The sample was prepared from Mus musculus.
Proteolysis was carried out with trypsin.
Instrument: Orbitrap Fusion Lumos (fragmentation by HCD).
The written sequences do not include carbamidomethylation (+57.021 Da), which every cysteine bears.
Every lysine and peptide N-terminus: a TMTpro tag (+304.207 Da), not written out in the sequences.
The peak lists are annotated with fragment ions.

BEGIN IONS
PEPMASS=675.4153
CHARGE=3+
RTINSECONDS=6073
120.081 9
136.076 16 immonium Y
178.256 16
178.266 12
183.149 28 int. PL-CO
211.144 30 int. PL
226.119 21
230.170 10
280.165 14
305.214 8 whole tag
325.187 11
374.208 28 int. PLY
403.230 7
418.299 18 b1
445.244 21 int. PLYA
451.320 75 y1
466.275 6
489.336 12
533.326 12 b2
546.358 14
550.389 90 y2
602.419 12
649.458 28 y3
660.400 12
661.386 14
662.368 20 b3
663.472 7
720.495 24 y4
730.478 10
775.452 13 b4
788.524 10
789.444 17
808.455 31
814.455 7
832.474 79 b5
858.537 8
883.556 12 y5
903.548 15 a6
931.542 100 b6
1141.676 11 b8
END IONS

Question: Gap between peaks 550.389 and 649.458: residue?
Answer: The match is valine (V): gap 99.069, residue mass 99.068.

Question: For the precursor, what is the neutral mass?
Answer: From (m/z − 1.00728) × 3 we get 2023.224 Da.

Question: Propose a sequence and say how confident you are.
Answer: LDELGVPLYAVVK
Estimated confidence: 0.99

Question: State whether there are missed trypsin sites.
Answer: The peptide contains none.